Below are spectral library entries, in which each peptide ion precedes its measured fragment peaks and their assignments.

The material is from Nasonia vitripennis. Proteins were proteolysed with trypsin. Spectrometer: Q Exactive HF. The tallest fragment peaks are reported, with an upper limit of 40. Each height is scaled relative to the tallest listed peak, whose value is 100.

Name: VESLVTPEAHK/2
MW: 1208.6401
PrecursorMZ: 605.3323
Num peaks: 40
84.081 8 immonium K-NH3
86.097 28 immonium L/I
110.072 8 immonium H
129.102 31 y1-H2O
130.086 6 y1-NH3
147.113 33 y1
175.119 5
187.144 5
199.180 7
201.123 16 a2
218.150 14
219.079 12
227.176 7
228.170 9
229.118 13 b2
246.181 79
247.074 66
270.145 6
316.149 4 b3
319.197 14
359.265 18
360.158 100
371.192 9
389.201 8
411.224 5 b4-H2O
424.218 9
442.229 9
459.224 16
460.236 6
490.305 17
572.795 5
581.305 10 y5
588.329 15
639.332 4
682.354 11 y6
781.417 16 y7
852.435 8
865.437 6
981.537 10 y9
983.477 8
Probability correct: 90%

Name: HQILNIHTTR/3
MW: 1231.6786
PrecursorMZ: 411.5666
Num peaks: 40
86.097 68 immonium L/I
102.055 11
110.071 100 immonium H
120.081 21
129.102 28
130.086 9
136.075 10
147.112 16
155.092 11
157.097 9
175.119 27 y1
197.129 9
203.066 9
205.101 9
214.155 9
233.165 14
248.636 8 y4-H2O++
257.639 15 y4++
266.123 14 b2
276.165 7 y2
288.202 32
361.700 9
377.214 28 y3
379.209 12 b3
389.250 8
390.252 8
474.268 8
492.292 8 b4
514.272 36 y4
518.290 9
519.297 18
562.257 27
588.329 8 b5-H2O
606.336 16 b5
607.331 7
618.365 15
709.330 11
719.414 8 b6
741.404 10 y6
854.479 10 y7
Probability correct: 99%